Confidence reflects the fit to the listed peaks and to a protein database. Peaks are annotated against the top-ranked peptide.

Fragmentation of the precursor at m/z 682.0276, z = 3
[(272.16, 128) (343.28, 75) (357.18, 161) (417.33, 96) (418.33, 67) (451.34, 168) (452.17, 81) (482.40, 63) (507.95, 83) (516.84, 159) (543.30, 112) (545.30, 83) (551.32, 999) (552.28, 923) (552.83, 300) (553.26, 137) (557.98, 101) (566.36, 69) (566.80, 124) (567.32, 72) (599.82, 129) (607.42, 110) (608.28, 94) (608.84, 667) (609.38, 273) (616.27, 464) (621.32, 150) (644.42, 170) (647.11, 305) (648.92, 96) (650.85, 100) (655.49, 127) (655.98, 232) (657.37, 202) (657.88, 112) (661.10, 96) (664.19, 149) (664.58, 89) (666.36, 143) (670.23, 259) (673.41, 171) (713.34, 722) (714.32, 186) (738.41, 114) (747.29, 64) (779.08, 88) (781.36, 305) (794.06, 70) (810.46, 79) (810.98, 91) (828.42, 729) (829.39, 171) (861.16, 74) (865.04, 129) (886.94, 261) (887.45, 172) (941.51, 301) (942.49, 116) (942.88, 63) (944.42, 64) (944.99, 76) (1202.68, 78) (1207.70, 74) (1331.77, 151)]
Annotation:
y2 272.16
y3 343.28
y7^2 357.18
b7^2 516.84
b8-18^2 543.30
y5 545.30
b2 551.32
y12^2 or b9-18^2 599.82
b9^2 608.84
y6 616.27
b10-18^2 657.37
b10^2 666.36
y7 713.34
y7 13C 714.32
y15-18^2 738.41
y15^2 747.29
b13^2 794.06
y8-18 810.46
y8 828.42
y8 13C 829.39
b15^2 886.94
y9 941.51
y9 13C 942.49
b10 1331.77
Ranking:
  [TMTpro]-FVPPTGEALDPASDAPR [very high]
Elemental formula: C85[13C]7H143N21[15N]2O29 | Theoretical neutral mass: 2043.0598 Da | Precursor mass error: +0.6 ppm | Matched intensity: 51% | Bonds covered: 10 of 16

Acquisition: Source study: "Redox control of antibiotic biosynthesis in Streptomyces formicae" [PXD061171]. The origin of the sample is Streptomyces formicae. Sample conditions: material: whole-cell biomass; medium: SFM agar; time: 5 days growth. Proteolytic enzyme: trypsin. For these measurements the instrument was Orbitrap Eclipse and fragmentation was done by CID. Fragment tolerance: 0.5 m/z.